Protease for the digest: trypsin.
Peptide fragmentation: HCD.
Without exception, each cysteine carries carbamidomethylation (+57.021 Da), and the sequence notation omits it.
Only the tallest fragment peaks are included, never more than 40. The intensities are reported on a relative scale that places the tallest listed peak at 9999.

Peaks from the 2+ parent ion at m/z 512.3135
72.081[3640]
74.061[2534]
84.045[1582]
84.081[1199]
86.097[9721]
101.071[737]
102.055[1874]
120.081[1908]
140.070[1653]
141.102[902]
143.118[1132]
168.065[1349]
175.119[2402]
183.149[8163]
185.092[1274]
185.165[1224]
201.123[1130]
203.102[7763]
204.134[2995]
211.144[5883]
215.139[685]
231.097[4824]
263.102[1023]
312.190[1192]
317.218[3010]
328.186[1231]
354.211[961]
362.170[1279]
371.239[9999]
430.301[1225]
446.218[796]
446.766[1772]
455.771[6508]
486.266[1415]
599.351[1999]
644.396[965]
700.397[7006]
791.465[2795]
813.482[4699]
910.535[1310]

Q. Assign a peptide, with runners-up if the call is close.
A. LPLTLDPVR [high, 99%]

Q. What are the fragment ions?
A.
- imm V, 72.081
- imm T, 74.061
- imm L/I, 86.097
- y1+, 175.119
- a2+, 183.149
- b2+, 211.144
- internal LT, 215.139
- internal PLT, 312.190
- y3-NH3+, 354.211
- y3+, 371.239
- y8-H2O++, 446.766
- y8++, 455.771
- y4+, 486.266
- y5+, 599.351
- y6+, 700.397
- y7+, 813.482
- y8+, 910.535

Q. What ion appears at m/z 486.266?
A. m/z 486.266 corresponds to y4+, i.e. the last 4 residues (DPVR), charge 1+.

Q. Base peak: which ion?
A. That peak, m/z 371.239, is y3+: the last 3 residues (PVR), charge 1+.

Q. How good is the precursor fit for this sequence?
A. m/z calculated: 512.3135. Resulting error: 0.0 ppm.